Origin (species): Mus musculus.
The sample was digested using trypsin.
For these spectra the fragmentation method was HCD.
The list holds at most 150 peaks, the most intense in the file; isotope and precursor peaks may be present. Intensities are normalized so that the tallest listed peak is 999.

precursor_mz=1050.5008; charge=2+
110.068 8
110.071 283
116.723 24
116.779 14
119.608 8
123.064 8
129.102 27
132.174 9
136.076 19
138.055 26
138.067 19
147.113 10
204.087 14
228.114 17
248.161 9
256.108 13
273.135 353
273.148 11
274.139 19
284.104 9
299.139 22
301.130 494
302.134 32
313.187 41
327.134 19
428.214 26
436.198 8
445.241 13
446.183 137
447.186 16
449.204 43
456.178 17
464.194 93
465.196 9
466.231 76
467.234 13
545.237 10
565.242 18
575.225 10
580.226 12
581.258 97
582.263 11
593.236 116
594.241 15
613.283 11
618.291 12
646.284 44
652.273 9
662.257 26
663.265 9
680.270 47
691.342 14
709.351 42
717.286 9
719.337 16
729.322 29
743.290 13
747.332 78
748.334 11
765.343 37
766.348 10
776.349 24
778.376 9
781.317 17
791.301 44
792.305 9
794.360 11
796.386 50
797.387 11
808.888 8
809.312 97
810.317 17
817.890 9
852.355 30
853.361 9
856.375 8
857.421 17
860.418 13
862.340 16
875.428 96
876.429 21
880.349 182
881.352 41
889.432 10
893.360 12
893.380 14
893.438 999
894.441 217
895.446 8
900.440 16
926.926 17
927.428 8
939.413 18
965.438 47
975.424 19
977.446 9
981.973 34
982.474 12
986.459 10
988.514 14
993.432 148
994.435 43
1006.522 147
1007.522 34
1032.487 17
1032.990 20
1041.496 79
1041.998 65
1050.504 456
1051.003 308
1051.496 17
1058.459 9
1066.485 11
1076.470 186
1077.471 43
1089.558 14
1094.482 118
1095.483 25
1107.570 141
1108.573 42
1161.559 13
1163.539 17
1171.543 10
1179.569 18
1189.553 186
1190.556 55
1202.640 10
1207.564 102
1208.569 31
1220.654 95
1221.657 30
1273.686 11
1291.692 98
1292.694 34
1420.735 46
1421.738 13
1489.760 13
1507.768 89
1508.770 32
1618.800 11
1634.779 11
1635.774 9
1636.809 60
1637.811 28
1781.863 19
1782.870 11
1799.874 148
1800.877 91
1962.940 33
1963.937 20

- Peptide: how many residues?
  It has 17 residues.

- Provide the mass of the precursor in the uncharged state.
  2098.987 Da, which is the difference m/z − 1.00728 multiplied by 2.

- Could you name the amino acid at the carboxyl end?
  It is lysine (K).

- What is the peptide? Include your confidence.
  HYYESEALTIPSKDW(+31.99)TK (0.90)

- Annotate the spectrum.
  147.113 y1; 248.161 y2; 466.231 y3; 581.258 y4; 709.351 y5; 796.386 y6; 893.438 y7; 1006.522 y8; 1107.570 y9; 1220.654 y10; 1291.692 y11; 1420.735 y12; 1507.768 y13; 1636.809 y14; 1799.874 y15; 900.440 y15++; 1962.940 y16; 981.973 y16++; 301.130 b2; 464.194 b3; 593.236 b4; 680.270 b5; 809.312 b6; 880.349 b7; 993.432 b8; 1094.482 b9; 1207.564 b10; 1634.779 b14; 817.890 b14++; 926.926 b15++; 977.446 b16++; 129.102 y1-H2O; 449.204 y3-NH3; 691.342 y5-H2O; 778.376 y6-H2O; 875.428 y7-H2O; 988.514 y8-H2O; 1089.558 y9-H2O; 1202.640 y10-H2O; 1273.686 y11-H2O; 1489.760 y13-H2O; 1618.800 y14-H2O; 1781.863 y15-H2O; 446.183 b3-H2O; 575.225 b4-H2O; 662.257 b5-H2O; 791.301 b6-H2O; 862.340 b7-H2O; 975.424 b8-H2O; 1076.470 b9-H2O; 1189.553 b10-H2O; 808.888 b14-H2O++; 273.135 a2; 436.198 a3; 565.242 a4; 652.273 a5; 781.317 a6; 852.355 a7; 965.438 a8; 1066.485 a9; 1179.569 a10; 1041.496 precursor-H2O++; 1050.504 precursor++; 299.139 internal-YY-CO; 313.187 internal-PSK; 327.134 internal-YY; 428.214 internal-PSKD; 456.178 internal-YYE; 646.284 internal-PSKDW(+31.99); 747.332 internal-PSKDW(+31.99)T; 110.071 immonium H; 136.076 immonium Y; 274.139 a2 isotope; 302.134 b2 isotope; 447.186 b3-H2O isotope; 465.196 b3 isotope; 467.234 y3 isotope; 582.263 y4 isotope; 594.241 b4 isotope; 663.265 b5-H2O isotope; 748.334 internal-PSKDW(+31.99)T isotope; 792.305 b6-H2O isotope; 797.387 y6 isotope; 810.317 b6 isotope; 853.361 a7 isotope; 876.429 y7-H2O isotope; 881.352 b7 isotope; 894.441 y7 isotope; 895.446 y7 2nd isotope; 927.428 b15++ isotope; 982.474 y16++ isotope; 994.435 b8 isotope; 1007.522 y8 isotope; 1041.998 precursor-H2O++ isotope; 1051.003 precursor++ isotope; 1051.496 precursor++ 2nd isotope; 1077.471 b9-H2O isotope; 1095.483 b9 isotope; 1108.573 y9 isotope; 1190.556 b10-H2O isotope; 1208.569 b10 isotope; 1221.657 y10 isotope; 1292.694 y11 isotope; 1421.738 y12 isotope; 1508.770 y13 isotope; 1635.774 b14 isotope; 1637.811 y14 isotope; 1782.870 y15-H2O isotope; 1800.877 y15 isotope; 1963.937 y16 isotope

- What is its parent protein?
  Corticosteroid-binding globulin (Serpina6, Q06770), residues 142 to 158; it is shared, with other genes numbering 1.

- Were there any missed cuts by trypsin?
  Number missed: 1, directly after K13.

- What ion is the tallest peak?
  The peak at m/z 893.438 is assigned to y7, which represents the last 7 residues (PSKDWTK), charge 1+.